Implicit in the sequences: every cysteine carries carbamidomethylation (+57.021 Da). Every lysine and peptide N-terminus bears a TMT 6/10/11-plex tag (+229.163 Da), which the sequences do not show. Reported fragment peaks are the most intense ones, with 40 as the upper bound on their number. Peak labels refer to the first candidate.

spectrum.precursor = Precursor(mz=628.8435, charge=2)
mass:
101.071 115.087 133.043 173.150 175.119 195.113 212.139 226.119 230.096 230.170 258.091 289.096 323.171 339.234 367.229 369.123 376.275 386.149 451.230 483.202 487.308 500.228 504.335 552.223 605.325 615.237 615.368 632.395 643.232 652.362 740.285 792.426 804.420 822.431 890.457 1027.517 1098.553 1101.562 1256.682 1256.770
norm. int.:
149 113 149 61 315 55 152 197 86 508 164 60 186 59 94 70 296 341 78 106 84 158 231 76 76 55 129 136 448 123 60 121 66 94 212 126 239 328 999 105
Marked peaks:
mz,ion
175.119,y1
605.325,y5
890.457,y8
367.229,b1
652.362,b4
822.431,b6-H2O
339.234,a1
1256.682,parent
230.170,cleaved tag
ID: HGVESTLER
Confidence in the match: 90%
Formula: C50[13C]4H90N15[15N]O18
Calculated monoisotopic mass: 1255.6724 Da
Matched intensity: 35%
Protein's organism: Homo sapiens
Neutral mass: 1255.672 Da

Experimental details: Sample from Homo sapiens. Recorded for this sample: material: esophageal biopsy; multiplexed: Barrett's esophagus, paired adjacent normal and non-Barrett's control biopsies. Protein cleavage by trypsin. The measurements were made on Q Exactive HF-X. Processing: isotope clusters collapsed and converted to charge 1; other peaks left as measured.